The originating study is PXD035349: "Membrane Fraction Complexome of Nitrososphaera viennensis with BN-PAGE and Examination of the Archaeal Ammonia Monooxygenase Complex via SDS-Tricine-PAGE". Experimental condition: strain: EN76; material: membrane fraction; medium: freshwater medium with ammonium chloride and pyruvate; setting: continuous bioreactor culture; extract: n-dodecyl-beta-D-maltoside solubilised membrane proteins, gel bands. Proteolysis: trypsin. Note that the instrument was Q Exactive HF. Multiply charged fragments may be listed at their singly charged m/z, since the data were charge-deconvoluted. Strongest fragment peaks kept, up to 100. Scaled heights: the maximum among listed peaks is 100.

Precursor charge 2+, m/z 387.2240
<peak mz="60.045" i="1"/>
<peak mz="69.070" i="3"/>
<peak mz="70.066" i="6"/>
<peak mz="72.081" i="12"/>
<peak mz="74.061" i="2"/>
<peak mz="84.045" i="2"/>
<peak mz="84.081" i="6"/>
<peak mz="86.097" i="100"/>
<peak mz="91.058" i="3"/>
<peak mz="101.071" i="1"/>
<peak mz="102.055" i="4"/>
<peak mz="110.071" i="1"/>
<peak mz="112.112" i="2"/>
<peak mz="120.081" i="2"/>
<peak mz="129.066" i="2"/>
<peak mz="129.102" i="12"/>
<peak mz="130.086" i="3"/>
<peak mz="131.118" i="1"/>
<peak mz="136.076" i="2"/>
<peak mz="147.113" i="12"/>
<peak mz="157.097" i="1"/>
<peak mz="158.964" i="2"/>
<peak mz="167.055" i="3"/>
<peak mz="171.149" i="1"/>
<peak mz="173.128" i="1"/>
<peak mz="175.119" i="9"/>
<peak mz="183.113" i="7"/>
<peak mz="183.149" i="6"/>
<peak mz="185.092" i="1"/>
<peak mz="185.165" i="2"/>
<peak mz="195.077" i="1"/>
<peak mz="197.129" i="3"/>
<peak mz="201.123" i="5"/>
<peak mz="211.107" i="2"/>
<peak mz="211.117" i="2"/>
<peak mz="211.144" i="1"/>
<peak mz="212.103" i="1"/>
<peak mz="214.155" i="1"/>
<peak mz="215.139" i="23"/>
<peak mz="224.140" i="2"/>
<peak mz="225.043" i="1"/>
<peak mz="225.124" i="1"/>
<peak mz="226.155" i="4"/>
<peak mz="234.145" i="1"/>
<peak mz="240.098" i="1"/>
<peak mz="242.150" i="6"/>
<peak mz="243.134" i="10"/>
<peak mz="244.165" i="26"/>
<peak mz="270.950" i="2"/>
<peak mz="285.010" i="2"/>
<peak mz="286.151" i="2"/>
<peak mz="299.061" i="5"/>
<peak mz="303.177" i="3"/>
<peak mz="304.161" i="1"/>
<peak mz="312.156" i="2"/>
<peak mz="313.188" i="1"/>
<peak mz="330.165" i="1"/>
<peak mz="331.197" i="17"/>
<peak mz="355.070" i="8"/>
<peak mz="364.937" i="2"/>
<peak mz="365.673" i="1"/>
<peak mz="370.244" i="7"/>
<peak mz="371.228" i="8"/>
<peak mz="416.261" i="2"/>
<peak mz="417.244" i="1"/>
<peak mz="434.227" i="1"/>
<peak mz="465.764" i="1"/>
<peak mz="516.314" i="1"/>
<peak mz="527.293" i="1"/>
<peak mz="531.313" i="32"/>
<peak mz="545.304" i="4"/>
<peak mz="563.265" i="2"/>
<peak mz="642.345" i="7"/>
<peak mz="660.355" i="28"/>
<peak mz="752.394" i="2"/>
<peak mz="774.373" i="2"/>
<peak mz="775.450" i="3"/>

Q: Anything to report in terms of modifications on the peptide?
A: None to report.

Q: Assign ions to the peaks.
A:
86.097	immonium L/I
531.313	y5
660.355	y6
244.165	y2
215.139	a2
331.197	y3
129.102	y1-18
147.113	y1
243.134	b2
642.345	y6-18
183.113	internal-SI-18
84.081	immonium K-17
70.066	immonium P
201.123	internal-SI
102.055	immonium E
226.155	y2-18
130.086	y1-17
84.045	immonium E-18
312.156	b3-18
173.128	internal-SI-28
330.165	b3
60.045	immonium S
225.124	b2-18
157.097	internal-SP-28
313.188	y3-18
185.092	internal-SP

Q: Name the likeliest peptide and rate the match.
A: IESISPK
Chance of being right: 99%

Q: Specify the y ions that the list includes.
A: y1, y2, y3, y5 and y6.

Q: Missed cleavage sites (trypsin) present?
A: No missed sites.

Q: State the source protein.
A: Uncharacterized protein (NVIE_005330, A0A060HDC1), residues 91 to 97.